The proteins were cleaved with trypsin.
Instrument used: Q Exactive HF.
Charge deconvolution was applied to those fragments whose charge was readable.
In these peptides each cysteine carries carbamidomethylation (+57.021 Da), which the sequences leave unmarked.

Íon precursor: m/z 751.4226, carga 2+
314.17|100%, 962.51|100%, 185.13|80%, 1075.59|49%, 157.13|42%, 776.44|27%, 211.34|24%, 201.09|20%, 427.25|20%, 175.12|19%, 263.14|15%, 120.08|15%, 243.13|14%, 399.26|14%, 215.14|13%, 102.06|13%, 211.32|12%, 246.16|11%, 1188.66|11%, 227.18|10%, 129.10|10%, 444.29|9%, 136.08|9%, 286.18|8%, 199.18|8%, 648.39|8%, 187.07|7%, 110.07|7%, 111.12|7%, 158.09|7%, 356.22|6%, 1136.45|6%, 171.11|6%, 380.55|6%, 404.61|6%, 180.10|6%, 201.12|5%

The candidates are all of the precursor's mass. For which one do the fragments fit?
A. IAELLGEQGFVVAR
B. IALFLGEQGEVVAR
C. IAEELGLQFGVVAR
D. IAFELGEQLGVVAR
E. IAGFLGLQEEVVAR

A fits best.

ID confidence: 0.99
Interpreted peaks:
* 314.17 = b3
* 962.51 = y9
* 185.13 = b2
* 1075.59 = y10
* 157.13 = a2
* 776.44 = y7
* 201.09 = int. AE
* 427.25 = b4
* 175.12 = y1
* 120.08 = immonium F
* 243.13 = int. EL
* 399.26 = a4
* 215.14 = int. EL-CO
* 102.06 = immonium E
* 246.16 = y2
* 1188.66 = y11
* 227.18 = int. LL
* 444.29 = y4
* 286.18 = a3
* 199.18 = int. LL-CO
* 648.39 = y6
* 187.07 = int. GE
* 158.09 = y1-NH3
* 356.22 = int. ELL
* 171.11 = int. LG